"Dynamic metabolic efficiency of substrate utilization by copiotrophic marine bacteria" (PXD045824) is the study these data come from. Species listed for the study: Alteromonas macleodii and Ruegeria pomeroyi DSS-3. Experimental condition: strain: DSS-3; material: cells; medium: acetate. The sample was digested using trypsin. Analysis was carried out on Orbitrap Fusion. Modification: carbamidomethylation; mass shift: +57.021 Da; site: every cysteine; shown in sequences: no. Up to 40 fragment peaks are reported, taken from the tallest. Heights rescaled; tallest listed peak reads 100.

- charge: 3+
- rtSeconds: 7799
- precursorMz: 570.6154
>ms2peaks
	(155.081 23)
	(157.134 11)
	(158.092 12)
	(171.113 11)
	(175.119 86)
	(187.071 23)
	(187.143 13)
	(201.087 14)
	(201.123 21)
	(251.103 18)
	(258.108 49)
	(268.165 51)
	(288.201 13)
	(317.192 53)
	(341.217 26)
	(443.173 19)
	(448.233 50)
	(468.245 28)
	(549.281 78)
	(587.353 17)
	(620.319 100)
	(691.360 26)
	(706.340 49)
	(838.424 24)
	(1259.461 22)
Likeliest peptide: AGEFPGLAEFAATMAAR (99%)
Modified residues: none | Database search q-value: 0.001
Marked peaks:
620.319: y6
175.119: y1
549.281: y5
317.192: y3
268.165: PGL internal
448.233: y4
258.108: b3
468.245: PGLAE internal
691.360: y7
838.424: y8
155.081: PG internal
187.071: GE internal
201.087: AE internal
158.092: y1-NH3
171.113: GL internal